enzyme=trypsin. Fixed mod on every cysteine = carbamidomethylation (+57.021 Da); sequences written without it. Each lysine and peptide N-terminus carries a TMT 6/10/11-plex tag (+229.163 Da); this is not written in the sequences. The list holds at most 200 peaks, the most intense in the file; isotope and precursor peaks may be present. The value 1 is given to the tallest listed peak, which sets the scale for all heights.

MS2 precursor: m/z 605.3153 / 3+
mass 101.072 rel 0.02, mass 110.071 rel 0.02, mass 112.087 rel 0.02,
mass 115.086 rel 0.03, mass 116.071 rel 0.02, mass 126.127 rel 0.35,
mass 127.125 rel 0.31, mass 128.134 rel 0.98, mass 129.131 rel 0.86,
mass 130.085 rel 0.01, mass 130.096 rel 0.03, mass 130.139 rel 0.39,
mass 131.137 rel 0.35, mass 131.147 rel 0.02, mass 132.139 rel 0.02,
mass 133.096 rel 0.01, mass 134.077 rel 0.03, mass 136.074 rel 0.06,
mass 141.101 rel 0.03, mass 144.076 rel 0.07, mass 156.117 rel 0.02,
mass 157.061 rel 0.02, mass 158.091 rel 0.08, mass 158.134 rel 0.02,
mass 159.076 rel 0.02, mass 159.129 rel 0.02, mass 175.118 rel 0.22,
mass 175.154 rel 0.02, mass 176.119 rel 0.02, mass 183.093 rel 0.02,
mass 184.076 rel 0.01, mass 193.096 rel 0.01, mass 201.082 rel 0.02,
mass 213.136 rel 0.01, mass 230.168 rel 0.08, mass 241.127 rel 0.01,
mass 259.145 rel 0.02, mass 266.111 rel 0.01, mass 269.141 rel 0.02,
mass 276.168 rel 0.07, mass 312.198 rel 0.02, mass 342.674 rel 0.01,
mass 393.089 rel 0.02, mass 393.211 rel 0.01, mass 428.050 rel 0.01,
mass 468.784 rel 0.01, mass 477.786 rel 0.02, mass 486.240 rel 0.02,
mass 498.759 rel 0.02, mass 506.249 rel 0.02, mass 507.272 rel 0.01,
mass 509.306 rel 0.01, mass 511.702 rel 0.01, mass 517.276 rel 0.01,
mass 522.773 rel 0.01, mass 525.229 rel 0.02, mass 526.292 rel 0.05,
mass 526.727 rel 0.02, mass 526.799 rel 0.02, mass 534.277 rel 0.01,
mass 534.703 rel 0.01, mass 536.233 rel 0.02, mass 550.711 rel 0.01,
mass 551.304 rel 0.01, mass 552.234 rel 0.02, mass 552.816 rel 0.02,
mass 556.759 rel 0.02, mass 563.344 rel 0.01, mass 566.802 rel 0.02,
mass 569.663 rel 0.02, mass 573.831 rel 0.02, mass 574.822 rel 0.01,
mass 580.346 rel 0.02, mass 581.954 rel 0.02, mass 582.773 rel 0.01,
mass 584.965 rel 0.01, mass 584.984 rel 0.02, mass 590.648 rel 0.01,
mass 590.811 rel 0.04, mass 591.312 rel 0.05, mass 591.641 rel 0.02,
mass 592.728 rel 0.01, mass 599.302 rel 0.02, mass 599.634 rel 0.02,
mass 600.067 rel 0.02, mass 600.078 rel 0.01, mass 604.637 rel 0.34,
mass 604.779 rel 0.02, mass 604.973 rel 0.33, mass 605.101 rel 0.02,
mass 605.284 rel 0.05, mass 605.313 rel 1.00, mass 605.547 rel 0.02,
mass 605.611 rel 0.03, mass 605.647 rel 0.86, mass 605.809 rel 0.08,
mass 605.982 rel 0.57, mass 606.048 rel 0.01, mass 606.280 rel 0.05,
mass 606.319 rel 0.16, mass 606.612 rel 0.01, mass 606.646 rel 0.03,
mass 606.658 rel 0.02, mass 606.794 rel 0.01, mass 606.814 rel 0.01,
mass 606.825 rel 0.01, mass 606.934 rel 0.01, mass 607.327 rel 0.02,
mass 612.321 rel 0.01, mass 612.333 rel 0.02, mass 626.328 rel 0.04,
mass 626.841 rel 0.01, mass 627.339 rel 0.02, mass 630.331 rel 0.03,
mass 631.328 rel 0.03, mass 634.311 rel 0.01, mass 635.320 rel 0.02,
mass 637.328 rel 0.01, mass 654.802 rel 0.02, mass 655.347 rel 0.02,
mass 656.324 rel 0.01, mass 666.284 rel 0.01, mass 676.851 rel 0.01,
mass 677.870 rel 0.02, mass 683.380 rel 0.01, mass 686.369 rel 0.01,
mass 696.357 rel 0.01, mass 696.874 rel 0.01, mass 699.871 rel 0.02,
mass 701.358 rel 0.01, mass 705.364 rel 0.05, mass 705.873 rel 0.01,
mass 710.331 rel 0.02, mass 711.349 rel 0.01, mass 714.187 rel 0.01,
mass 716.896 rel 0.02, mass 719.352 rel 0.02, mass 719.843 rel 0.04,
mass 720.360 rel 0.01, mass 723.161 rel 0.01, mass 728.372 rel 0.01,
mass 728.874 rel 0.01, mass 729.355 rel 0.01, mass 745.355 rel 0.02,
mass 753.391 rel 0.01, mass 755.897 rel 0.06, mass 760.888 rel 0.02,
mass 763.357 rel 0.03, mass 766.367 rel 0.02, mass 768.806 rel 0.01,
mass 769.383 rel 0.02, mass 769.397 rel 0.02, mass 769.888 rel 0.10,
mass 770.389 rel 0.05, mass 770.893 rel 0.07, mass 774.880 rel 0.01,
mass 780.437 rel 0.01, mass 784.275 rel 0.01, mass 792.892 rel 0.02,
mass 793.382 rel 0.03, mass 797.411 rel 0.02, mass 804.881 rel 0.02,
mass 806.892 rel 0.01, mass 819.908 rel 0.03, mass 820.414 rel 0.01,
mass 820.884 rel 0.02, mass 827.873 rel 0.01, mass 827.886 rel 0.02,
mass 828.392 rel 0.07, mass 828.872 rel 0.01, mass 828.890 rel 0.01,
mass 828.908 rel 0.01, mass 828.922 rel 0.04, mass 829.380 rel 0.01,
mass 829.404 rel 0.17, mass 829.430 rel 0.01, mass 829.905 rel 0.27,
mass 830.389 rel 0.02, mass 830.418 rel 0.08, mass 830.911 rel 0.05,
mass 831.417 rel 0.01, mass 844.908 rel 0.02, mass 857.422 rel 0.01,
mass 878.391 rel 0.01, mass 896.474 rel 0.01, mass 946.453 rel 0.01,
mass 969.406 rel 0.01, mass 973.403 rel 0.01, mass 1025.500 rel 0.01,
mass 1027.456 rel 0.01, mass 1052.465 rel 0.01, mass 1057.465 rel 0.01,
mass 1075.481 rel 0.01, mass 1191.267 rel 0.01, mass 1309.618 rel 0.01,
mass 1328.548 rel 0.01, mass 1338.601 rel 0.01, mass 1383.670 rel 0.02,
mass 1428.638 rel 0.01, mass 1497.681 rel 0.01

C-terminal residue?
Arginine, i.e. R.

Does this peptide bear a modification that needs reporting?
No, none.

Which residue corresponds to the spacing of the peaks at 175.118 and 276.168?
The spacing comes out at 101.050. That corresponds to threonine (T), residue mass 101.048.

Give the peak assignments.
prec+++	605.313
reporter	128.134
prec+++ isotope	605.647
reporter	129.131
prec+++ 2nd isotope	605.982
reporter	130.139
reporter	126.127
reporter	131.137
reporter	127.125
y1+	175.118
prec+++ 3rd isotope	606.319
b10++	769.888
y1-NH3+	158.091
intact tag	230.168
b10++ 2nd isotope	770.893
y2+	276.168
imm. Y	136.074
b6++ isotope	591.312
b10++ isotope	770.389
b5++	526.292
b9++	705.364
b6++	590.811
y11-NH3++	719.843
b7++	626.328
y7+	763.357
y11-H2O++	719.352
prec-H2O+++ isotope	599.634
imm. R-NH3	112.087
reporter	131.147
prec-H2O+++	599.302
reporter isotope	132.139
y1+ isotope	176.119
b5++ isotope	526.799
b10-H2O++	760.888
y7-H2O+	745.355
b4++	468.784
y6+	634.311
b9++ isotope	705.873
y8+	878.391
y11++	728.372
a3+	551.304
b8++	676.851
b9-H2O++	696.357
y11++ isotope	728.874

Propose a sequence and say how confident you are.
EGYKDEATGETR
Reliability: 99%

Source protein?
Pyruvate kinase (HaLaN_06265, A0A699YWI6, Haematococcus lacustris), residues 64 to 75.

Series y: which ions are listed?
y1, y2, y6, y7, y8 and y11.